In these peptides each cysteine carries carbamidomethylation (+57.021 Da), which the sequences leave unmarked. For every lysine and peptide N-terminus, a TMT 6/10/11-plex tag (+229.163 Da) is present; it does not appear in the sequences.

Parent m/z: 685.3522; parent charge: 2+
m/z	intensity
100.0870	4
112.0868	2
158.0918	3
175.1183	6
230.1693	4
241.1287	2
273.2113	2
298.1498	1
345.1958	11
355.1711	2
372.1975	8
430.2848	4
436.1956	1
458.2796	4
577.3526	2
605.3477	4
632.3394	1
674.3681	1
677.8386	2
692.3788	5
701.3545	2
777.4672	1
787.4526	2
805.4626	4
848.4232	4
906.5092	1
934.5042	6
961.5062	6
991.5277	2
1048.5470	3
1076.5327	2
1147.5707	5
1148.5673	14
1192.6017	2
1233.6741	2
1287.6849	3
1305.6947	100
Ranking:
- DLFSLEGGM(ox)R, 99%
Modified residues: oxidation on M9 | Chemical formula: C56[13C]4H97N14[15N]O19S | Order not fixed by the main ion series: none
Annotated peaks: 175.1183 -> y(1), 436.1956 -> y(4), 345.1958 -> b(1), 458.2796 -> b(2), 605.3477 -> b(3), 692.3788 -> b(4), 805.4626 -> b(5), 934.5042 -> b(6), 991.5277 -> b(7), 1048.5470 -> b(8), 158.0918 -> y(1)-NH3, 372.1975 -> y(4)-CH4SO, 701.3545 -> y(7)-CH4SO, 848.4232 -> y(8)-CH4SO, 961.5062 -> y(9)-CH4SO, 674.3681 -> b(4)-H2O, 787.4526 -> b(5)-H2O, 430.2848 -> a(2), 577.3526 -> a(3), 777.4672 -> a(5), 906.5092 -> a(6), 112.0868 -> immonium R-NH3, 230.1693 -> intact tag

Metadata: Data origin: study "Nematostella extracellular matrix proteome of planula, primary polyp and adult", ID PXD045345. Organism(s): Nematostella vectensis. Recorded for this sample: material: decellularized mesoglea (extracellular matrix). Protease for the digest: trypsin. The experiment used Q Exactive as its mass spectrometer.